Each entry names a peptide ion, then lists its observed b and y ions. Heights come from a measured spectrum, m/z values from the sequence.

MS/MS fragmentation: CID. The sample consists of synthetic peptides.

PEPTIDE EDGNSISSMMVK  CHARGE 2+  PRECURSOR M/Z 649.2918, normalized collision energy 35
245.0768 (2%) <b(2)>
246.1812 (5%) <y(2)>
302.0983 (1%) <b(3)>
377.2217 (8%) <y(3)>
398.2088 (11%) <y(7)^2+>
416.1412 (2%) <b(4)>
498.7463 (1%) <y(9)^2+>
503.1732 (5%) <b(5)>
508.2622 (8%) <y(4)>
527.2570 (2%) <y(10)^2+>
584.7704 (3%) <y(11)^2+>
595.2942 (24%) <y(5)>
616.2573 (8%) <b(6)>
682.3262 (100%) <y(6)>
703.2893 (1%) <b(7)>
790.3214 (1%) <b(8)>
795.4103 (26%) <y(7)>
882.4423 (21%) <y(8)>
921.3618 (2%) <b(9)>
996.4853 (4%) <y(9)>
1052.4023 (2%) <b(10)>
1053.5067 (8%) <y(10)>
1151.4707 (4%) <b(11)>
1168.5337 (1%) <y(11)>

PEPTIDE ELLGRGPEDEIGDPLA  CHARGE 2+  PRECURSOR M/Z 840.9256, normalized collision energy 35
243.1339 (1%) <b(2)>
300.1918 (41%) <y(3)>
356.2180 (1%) <b(3)>
413.2395 (1%) <b(4)>
415.2187 (5%) <y(4)>
426.7323 (1%) <b(8)^2+>
472.2402 (14%) <y(5)>
484.2458 (1%) <b(9)^2+>
548.7671 (1%) <b(10)^2+>
569.3406 (8%) <b(5)>
585.3243 (10%) <y(6)>
605.3091 (1%) <b(11)^2+>
626.3621 (4%) <b(6)>
633.8199 (1%) <b(12)^2+>
634.8095 (1%) <y(12)^2+>
663.3203 (6%) <y(13)^2+>
691.3333 (11%) <b(13)^2+>
714.3668 (6%) <y(7)>
719.8622 (16%) <y(14)^2+>
723.4148 (1%) <b(7)>
739.8597 (24%) <b(14)^2+>
776.4043 (1%) <y(15)^2+>
796.4017 (100%) <b(15)^2+>
829.3938 (5%) <y(8)>
852.4574 (8%) <b(8)>
958.4364 (1%) <y(9)>
967.4843 (10%) <b(9)>
1055.4891 (3%) <y(10)>
1096.5270 (16%) <b(10)>
1112.5106 (7%) <y(11)>
1209.6110 (60%) <b(11)>
1266.6324 (10%) <b(12)>
1268.6117 (2%) <y(12)>
1325.6332 (8%) <y(13)>
1381.6594 (93%) <b(13)>
1438.7173 (1%) <y(14)>
1478.7122 (1%) <b(14)>

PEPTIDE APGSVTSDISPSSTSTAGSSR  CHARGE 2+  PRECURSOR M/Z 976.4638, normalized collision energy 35
313.1506 (1%) <b(4)>
349.1830 (1%) <y(3)>
406.2045 (6%) <y(4)>
412.2191 (2%) <b(5)>
477.2416 (6%) <y(5)>
513.2667 (3%) <b(6)>
519.2465 (1%) <y(11)^2+>
562.7626 (1%) <y(12)^2+>
578.2892 (4%) <y(6)>
600.2988 (2%) <b(7)>
619.3046 (1%) <y(13)^2+>
665.3213 (12%) <y(7)>
676.8181 (1%) <y(14)^2+>
715.3257 (19%) <b(8)>
720.3340 (1%) <y(15)^2+>
766.3690 (10%) <y(8)>
820.3921 (1%) <y(17)^2+>
828.4098 (19%) <b(9)>
853.4010 (10%) <y(9)>
863.9081 (1%) <y(18)^2+>
892.4189 (5%) <y(19)^2+>
915.4418 (18%) <b(10)>
940.4330 (24%) <y(10)>
940.9453 (24%) <y(20)^2+>
1012.4946 (1%) <b(11)>
1037.4858 (100%) <y(11)>
1099.5266 (2%) <b(12)>
1124.5178 (99%) <y(12)>
1186.5586 (2%) <b(13)>
1237.6019 (35%) <y(13)>
1287.6063 (4%) <b(14)>
1352.6288 (20%) <y(14)>
1374.6383 (1%) <b(15)>
1439.6609 (21%) <y(15)>
1475.6860 (2%) <b(16)>
1540.7085 (32%) <y(16)>
1546.7231 (3%) <b(17)>
1603.7446 (1%) <b(18)>
1639.7770 (5%) <y(17)>
1690.7766 (1%) <b(19)>
1726.8090 (1%) <y(18)>
1777.8086 (2%) <b(20)>
1783.8304 (2%) <y(19)>

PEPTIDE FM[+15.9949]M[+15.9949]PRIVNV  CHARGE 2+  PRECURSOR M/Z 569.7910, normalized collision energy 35
232.1292 (16%) <y(2)>
295.1111 (19%) <b(2)>
331.1976 (4%) <y(3)>
348.1538 (1%) <b(5)^2+>
349.2214 (1%) <y(6)^2+>
404.6959 (4%) <b(6)^2+>
422.7391 (3%) <y(7)^2+>
442.1465 (13%) <b(3)>
444.2816 (1%) <y(4)>
454.2301 (13%) <b(7)^2+>
496.2568 (7%) <y(8)^2+>
511.2515 (100%) <b(8)^2+>
600.3828 (1%) <y(5)>
695.3004 (4%) <b(5)>
697.4355 (36%) <y(6)>
808.3844 (11%) <b(6)>
844.4709 (43%) <y(7)>
907.4528 (46%) <b(7)>
991.5063 (1%) <y(8)>
1021.4958 (3%) <b(8)>

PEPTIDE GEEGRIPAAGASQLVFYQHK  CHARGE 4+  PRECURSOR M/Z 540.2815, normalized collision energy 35
187.0713 (18%) <b(2)>
241.4589 (1%) <y(5)^3+>
265.1219 (1%) <b(5)^2+>
274.4817 (1%) <y(6)^3+>
284.1717 (1%) <y(2)>
288.1505 (1%) <y(4)^2+>
312.1764 (1%) <y(7)^3+>
316.1139 (4%) <b(3)>
321.6639 (8%) <b(6)^2+>
361.6847 (2%) <y(5)^2+>
370.1903 (11%) <b(7)^2+>
373.1354 (1%) <b(4)>
405.7089 (18%) <b(8)^2+>
407.5523 (1%) <y(10)^3+>
411.2189 (2%) <y(6)^2+>
412.2303 (2%) <y(3)>
426.5594 (2%) <y(11)^3+>
441.2274 (31%) <b(9)^2+>
450.2385 (13%) <y(12)^3+>
467.7609 (2%) <y(7)^2+>
469.7382 (4%) <b(10)^2+>
473.9175 (2%) <y(13)^3+>
505.2567 (5%) <b(11)^2+>
506.2684 (100%) <y(14)^3+>
529.2365 (5%) <b(5)>
531.7902 (19%) <y(8)^2+>
543.9631 (1%) <y(15)^3+>
548.7727 (1%) <b(12)^2+>
575.2936 (10%) <y(4)>
575.3062 (10%) <y(9)^2+>
595.9968 (3%) <y(16)^3+>
610.8248 (5%) <y(10)^2+>
612.8020 (3%) <b(13)^2+>
639.3355 (39%) <y(11)^2+>
642.3206 (24%) <b(6)>
658.0181 (2%) <y(18)^3+>
669.3441 (3%) <b(14)^2+>
671.3376 (2%) <b(19)^3+>
674.8541 (48%) <y(12)^2+>
701.0323 (2%) <y(19)^3+>
710.3726 (26%) <y(13)^2+>
718.8782 (1%) <b(15)^2+>
722.3621 (7%) <y(5)>
739.3734 (1%) <b(7)>
758.8990 (36%) <y(14)^2+>
792.4125 (1%) <b(16)^2+>
810.4105 (4%) <b(8)>
815.4410 (1%) <y(15)^2+>
821.4304 (2%) <y(6)>
881.4476 (1%) <b(9)>
893.4916 (1%) <y(16)^2+>
922.0023 (1%) <y(17)^2+>
934.5145 (1%) <y(7)>
938.4690 (1%) <b(10)>
1009.5061 (1%) <b(11)>
1062.5731 (1%) <y(8)>
1149.6051 (1%) <y(9)>
1220.6422 (1%) <y(10)>

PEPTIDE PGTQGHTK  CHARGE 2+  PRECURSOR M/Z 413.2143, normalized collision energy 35
147.1128 (16%) <y(1)>
155.0815 (17%) <b(2)>
248.1605 (11%) <y(2)>
256.1292 (14%) <b(3)>
336.1772 (100%) <y(6)^2+>
340.1616 (10%) <b(7)^2+>
364.6879 (26%) <y(7)^2+>
385.2194 (81%) <y(3)>
441.2092 (4%) <b(5)>
442.2408 (7%) <y(4)>
570.2994 (8%) <y(5)>
578.2681 (22%) <b(6)>
671.3471 (9%) <y(6)>
679.3158 (12%) <b(7)>
728.3686 (20%) <y(7)>

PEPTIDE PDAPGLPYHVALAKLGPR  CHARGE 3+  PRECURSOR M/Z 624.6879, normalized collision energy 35
213.0870 (7%) <b(2)>
272.1717 (1%) <y(2)>
284.1241 (10%) <b(3)>
321.2083 (1%) <y(6)^2+>
329.1932 (3%) <y(3)>
377.7503 (1%) <y(7)^2+>
381.1768 (2%) <b(4)>
413.2689 (2%) <y(8)^2+>
438.1983 (1%) <b(5)>
442.2773 (4%) <y(4)>
462.8031 (2%) <y(9)^2+>
474.7323 (5%) <b(9)^2+>
524.2665 (4%) <b(10)^2+>
531.3326 (3%) <y(10)^2+>
551.2824 (5%) <b(6)>
559.7851 (5%) <b(11)^2+>
570.3722 (4%) <y(5)>
612.8642 (14%) <y(11)^2+>
616.3271 (17%) <b(12)^2+>
641.4093 (3%) <y(6)>
648.3351 (1%) <b(7)>
651.8457 (3%) <b(13)^2+>
661.3906 (28%) <y(12)^2+>
715.8932 (4%) <b(14)^2+>
717.9326 (5%) <y(13)^2+>
746.4434 (16%) <y(14)^2+>
754.4934 (4%) <y(7)>
772.4352 (5%) <b(15)^2+>
794.9697 (100%) <y(15)^2+>
800.9459 (3%) <b(16)^2+>
811.3985 (3%) <b(8)>
825.5305 (5%) <y(8)>
830.4883 (40%) <y(16)^2+>
849.4723 (2%) <b(17)^2+>
888.0018 (17%) <y(17)^2+>
924.5989 (2%) <y(9)>
948.4574 (1%) <b(9)>
1047.5258 (1%) <b(10)>
1061.6578 (1%) <y(10)>
1224.7212 (1%) <y(11)>
1231.6470 (1%) <b(12)>
1302.6841 (1%) <b(13)>
1321.7739 (1%) <y(12)>
1430.7791 (1%) <b(14)>

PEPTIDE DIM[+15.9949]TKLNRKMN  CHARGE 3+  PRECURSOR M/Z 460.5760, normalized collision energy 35
133.0608 (1%) <y(1)>
229.1183 (9%) <b(2)>
264.1013 (1%) <y(2)>
303.1518 (1%) <b(5)^2+>
331.6738 (1%) <y(5)^2+>
376.1537 (3%) <b(3)>
388.2158 (4%) <y(6)^2+>
392.1962 (1%) <y(3)>
416.7153 (26%) <b(7)^2+>
452.2633 (14%) <y(7)^2+>
477.2014 (1%) <b(4)>
494.7658 (10%) <b(8)^2+>
502.7871 (18%) <y(8)^2+>
548.2973 (1%) <y(4)>
558.8134 (7%) <b(9)^2+>
576.3048 (100%) <y(9)^2+>
605.2963 (1%) <b(5)>
624.3336 (10%) <b(10)^2+>
662.3403 (1%) <y(5)>
775.4243 (1%) <y(6)>
832.4233 (1%) <b(7)>
903.5193 (1%) <y(7)>

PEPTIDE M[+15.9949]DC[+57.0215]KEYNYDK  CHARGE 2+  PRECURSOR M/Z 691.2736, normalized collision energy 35
262.1397 (10%) <y(2)>
263.0696 (5%) <b(2)>
422.1542 (1%) <b(6)^2+>
423.1003 (8%) <b(3)>
425.2031 (14%) <y(3)>
479.1757 (1%) <b(7)^2+>
539.2460 (15%) <y(4)>
551.1953 (18%) <b(4)>
560.2424 (100%) <y(8)^2+>
560.7073 (100%) <b(8)^2+>
617.7559 (10%) <y(9)^2+>
618.2208 (10%) <b(9)^2+>
680.2379 (11%) <b(5)>
702.3093 (27%) <y(5)>
831.3519 (34%) <y(6)>
843.3011 (13%) <b(6)>
957.3441 (11%) <b(7)>
959.4469 (15%) <y(7)>
1119.4775 (11%) <y(8)>
1120.4073 (16%) <b(8)>
1234.5045 (3%) <y(9)>
1235.4343 (24%) <b(9)>

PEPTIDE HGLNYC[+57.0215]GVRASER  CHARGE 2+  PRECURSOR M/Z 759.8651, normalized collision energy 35
304.1616 (4%) <y(2)>
308.1717 (10%) <b(3)>
359.2037 (2%) <y(6)^2+>
373.1580 (4%) <b(6)^2+>
391.1936 (9%) <y(3)>
422.2146 (14%) <b(4)>
451.2029 (1%) <b(8)^2+>
462.2307 (34%) <y(4)>
467.7298 (1%) <y(8)^2+>
529.2534 (4%) <b(9)^2+>
549.2615 (6%) <y(9)^2+>
564.7720 (3%) <b(10)^2+>
585.2780 (23%) <b(5)>
606.2830 (12%) <y(10)^2+>
608.2880 (6%) <b(11)^2+>
618.3318 (11%) <y(5)>
662.8250 (30%) <y(11)^2+>
672.8093 (32%) <b(12)^2+>
691.3357 (59%) <y(12)^2+>
717.4002 (11%) <y(6)>
745.3086 (21%) <b(6)>
774.4217 (8%) <y(7)>
802.3301 (8%) <b(7)>
901.3985 (15%) <b(8)>
934.4523 (8%) <y(8)>
1057.4996 (22%) <b(9)>
1097.5156 (9%) <y(9)>
1128.5367 (5%) <b(10)>
1211.5586 (4%) <y(10)>
1215.5687 (6%) <b(11)>
1324.6427 (1%) <y(11)>
1344.6113 (100%) <b(12)>
1381.6641 (2%) <y(12)>

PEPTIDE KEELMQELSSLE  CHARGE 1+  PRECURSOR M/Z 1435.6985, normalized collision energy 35
435.2086 (1%) <y(4)>
500.2715 (2%) <b(4)>
548.2926 (1%) <y(5)>
631.3120 (5%) <b(5)>
677.3352 (1%) <y(6)>
759.3705 (7%) <b(6)>
805.3938 (2%) <y(7)>
888.4131 (14%) <b(7)>
936.4343 (1%) <y(8)>
1001.4972 (36%) <b(8)>
1049.5183 (1%) <y(9)>
1088.5293 (30%) <b(9)>
1175.5613 (30%) <b(10)>
1178.5609 (1%) <y(10)>
1288.6454 (100%) <b(11)>
1307.6035 (1%) <y(11)>

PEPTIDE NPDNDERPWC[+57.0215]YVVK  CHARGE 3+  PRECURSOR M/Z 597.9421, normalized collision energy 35
173.1284 (1%) <y(3)^2+>
212.1030 (6%) <b(2)>
246.1812 (5%) <y(2)>
327.1299 (4%) <b(3)>
334.6754 (2%) <y(5)^2+>
345.2496 (3%) <y(3)>
421.1754 (2%) <b(7)^2+>
427.7151 (1%) <y(6)^2+>
441.1729 (7%) <b(4)>
476.2415 (24%) <y(7)^2+>
508.3130 (8%) <y(4)>
554.2921 (49%) <y(8)^2+>
556.1998 (29%) <b(5)>
618.8134 (100%) <y(9)^2+>
642.7567 (2%) <b(10)^2+>
668.3436 (11%) <y(5)>
676.3268 (15%) <y(10)^2+>
685.2424 (5%) <b(6)>
724.2884 (8%) <b(11)^2+>
733.3483 (85%) <y(11)^2+>
773.8226 (8%) <b(12)^2+>
790.8618 (59%) <y(12)^2+>
823.3568 (9%) <b(13)^2+>
839.3881 (19%) <y(13)^2+>
841.3435 (1%) <b(7)>
854.4229 (4%) <y(6)>
938.3962 (1%) <b(8)>
951.4757 (10%) <y(7)>
1107.5768 (1%) <y(8)>
1236.6194 (1%) <y(9)>

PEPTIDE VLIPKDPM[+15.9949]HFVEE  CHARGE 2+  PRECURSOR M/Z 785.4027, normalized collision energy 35
277.1030 (2%) <y(2)>
326.2438 (8%) <b(3)>
376.1714 (2%) <y(3)>
382.2393 (2%) <b(7)^2+>
404.1707 (1%) <y(6)^2+>
423.2966 (1%) <b(4)>
452.6971 (1%) <y(7)^2+>
510.2106 (2%) <y(8)^2+>
523.2399 (4%) <y(4)>
524.2864 (5%) <b(9)^2+>
551.3915 (2%) <b(5)>
574.2581 (2%) <y(9)^2+>
597.8206 (7%) <b(10)^2+>
622.7844 (100%) <y(10)^2+>
647.3549 (26%) <b(11)^2+>
660.2988 (6%) <y(5)>
666.4185 (27%) <b(6)>
679.3265 (38%) <y(11)^2+>
711.8762 (49%) <b(12)^2+>
735.8685 (4%) <y(12)^2+>
763.4713 (12%) <b(7)>
807.3342 (1%) <y(6)>
904.3869 (32%) <y(7)>
910.5067 (3%) <b(8)>
1019.4139 (6%) <y(8)>
1047.5656 (6%) <b(9)>
1147.5088 (2%) <y(9)>
1194.6340 (4%) <b(10)>
1244.5616 (47%) <y(10)>
1293.7024 (5%) <b(11)>
1357.6456 (2%) <y(11)>
1422.7450 (1%) <b(12)>